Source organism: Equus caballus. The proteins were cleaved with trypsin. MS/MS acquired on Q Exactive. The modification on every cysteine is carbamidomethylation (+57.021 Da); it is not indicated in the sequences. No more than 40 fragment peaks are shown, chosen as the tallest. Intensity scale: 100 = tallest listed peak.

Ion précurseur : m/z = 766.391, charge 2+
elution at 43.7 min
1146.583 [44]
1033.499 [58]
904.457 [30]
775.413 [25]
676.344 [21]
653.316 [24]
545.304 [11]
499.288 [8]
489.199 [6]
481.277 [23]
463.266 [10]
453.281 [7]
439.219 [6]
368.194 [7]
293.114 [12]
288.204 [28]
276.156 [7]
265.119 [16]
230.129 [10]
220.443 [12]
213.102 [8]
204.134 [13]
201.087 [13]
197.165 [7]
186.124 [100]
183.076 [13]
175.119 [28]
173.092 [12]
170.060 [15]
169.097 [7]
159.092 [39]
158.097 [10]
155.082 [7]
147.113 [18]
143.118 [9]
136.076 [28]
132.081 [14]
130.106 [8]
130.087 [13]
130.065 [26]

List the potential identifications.
EAGKLEEVMQELR
ID confidence: 0.99

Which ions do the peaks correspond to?
186.124	internal GK
1033.499	y8
1146.583	y9
904.457	y7
175.119	y1
288.204	y2
775.413	y6
481.277	b5-H2O
676.344	y5
201.087	b2
183.076	b2-H2O
173.092	a2
545.304	y4
499.288	b5
368.194	b4-H2O
489.199	internal EEVM

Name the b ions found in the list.
b2 and b5.